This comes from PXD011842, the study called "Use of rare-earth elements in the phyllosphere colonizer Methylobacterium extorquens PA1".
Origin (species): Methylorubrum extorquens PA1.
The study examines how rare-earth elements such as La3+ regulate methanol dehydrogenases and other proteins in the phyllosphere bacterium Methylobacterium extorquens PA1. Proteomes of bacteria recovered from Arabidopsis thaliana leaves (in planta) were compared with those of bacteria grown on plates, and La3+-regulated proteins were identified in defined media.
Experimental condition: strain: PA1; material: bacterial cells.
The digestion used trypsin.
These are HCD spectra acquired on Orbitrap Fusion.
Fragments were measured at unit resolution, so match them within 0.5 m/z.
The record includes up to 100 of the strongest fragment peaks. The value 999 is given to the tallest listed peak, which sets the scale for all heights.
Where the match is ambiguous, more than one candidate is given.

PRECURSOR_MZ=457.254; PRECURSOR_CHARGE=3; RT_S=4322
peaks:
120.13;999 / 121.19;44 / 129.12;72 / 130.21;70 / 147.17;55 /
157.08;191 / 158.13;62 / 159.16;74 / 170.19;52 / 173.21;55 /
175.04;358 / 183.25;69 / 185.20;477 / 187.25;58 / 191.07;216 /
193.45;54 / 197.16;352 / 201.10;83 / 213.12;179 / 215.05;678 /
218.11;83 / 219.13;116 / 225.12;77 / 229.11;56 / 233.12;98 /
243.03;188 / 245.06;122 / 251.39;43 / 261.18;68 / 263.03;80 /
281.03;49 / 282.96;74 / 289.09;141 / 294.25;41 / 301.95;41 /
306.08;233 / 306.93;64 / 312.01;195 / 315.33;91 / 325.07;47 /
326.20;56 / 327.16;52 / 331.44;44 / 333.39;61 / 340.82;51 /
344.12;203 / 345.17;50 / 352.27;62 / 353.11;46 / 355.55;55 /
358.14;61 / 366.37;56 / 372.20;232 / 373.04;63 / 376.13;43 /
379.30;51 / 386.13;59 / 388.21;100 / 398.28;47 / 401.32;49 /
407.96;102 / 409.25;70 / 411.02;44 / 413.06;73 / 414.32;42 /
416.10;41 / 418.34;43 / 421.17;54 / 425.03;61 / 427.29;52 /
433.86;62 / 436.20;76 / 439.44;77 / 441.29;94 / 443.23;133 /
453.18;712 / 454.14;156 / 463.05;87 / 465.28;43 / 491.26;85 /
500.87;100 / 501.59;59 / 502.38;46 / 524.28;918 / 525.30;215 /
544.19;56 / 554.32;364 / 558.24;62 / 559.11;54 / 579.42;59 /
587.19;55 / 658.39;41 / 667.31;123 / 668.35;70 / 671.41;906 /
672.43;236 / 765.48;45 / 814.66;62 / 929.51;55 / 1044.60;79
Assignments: 120.13 -> imm F | 157.08 -> y1-H2O | 175.04 -> y1 | 185.20 -> a2 | 213.12 -> b2 | 312.01 -> y2 | 326.20 -> b3 | 407.96 -> y6²⁺ | 441.29 -> b4 or y3 | 554.32 -> y4 | 667.31 -> y5 | 668.35 -> y5 iso1
ID: LVLDDFIIEHR
Est. probability: 99%
Modified residues: none; Calculated mass: 1368.7402 Da; Bond coverage: 7 of 10; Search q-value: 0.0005; Stretches of unproven order: L1-V2, I8-E9